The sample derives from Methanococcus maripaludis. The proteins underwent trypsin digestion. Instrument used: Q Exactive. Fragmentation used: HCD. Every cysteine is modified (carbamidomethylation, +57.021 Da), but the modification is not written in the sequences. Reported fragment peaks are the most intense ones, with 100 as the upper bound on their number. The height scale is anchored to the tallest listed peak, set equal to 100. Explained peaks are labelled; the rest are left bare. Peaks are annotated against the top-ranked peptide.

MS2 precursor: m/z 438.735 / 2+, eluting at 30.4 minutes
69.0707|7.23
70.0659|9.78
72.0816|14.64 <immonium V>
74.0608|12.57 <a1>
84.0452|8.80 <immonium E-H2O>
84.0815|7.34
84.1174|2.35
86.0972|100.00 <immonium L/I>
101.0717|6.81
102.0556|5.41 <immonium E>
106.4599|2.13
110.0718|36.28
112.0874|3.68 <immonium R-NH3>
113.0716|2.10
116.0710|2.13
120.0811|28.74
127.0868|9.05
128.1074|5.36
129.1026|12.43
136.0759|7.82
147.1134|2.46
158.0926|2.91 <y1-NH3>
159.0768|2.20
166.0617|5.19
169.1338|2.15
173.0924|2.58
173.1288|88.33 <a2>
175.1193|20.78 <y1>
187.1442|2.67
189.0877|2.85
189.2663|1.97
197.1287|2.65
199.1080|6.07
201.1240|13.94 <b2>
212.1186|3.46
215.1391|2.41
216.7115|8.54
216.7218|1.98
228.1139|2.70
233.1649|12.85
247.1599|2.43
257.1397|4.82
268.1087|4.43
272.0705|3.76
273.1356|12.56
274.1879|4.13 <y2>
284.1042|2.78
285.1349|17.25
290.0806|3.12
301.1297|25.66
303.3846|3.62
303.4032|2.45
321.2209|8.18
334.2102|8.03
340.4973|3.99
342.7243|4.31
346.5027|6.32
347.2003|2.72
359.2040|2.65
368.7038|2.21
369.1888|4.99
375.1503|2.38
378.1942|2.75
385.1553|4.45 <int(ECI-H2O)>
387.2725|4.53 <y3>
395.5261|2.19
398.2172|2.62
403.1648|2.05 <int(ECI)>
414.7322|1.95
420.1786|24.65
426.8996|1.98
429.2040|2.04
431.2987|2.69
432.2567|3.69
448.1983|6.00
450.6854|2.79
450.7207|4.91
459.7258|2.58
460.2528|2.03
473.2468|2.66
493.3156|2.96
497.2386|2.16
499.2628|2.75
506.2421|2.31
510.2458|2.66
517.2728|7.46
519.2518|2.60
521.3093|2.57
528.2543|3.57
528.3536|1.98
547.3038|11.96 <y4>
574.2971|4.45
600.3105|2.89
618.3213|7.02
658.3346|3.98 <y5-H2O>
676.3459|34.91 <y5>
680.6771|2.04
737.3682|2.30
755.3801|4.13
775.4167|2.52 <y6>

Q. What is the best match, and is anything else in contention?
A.
- TVECIVR, 99%

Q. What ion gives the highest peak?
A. It is immonium L/I at m/z 86.0972: the immonium ion of leucine or isoleucine.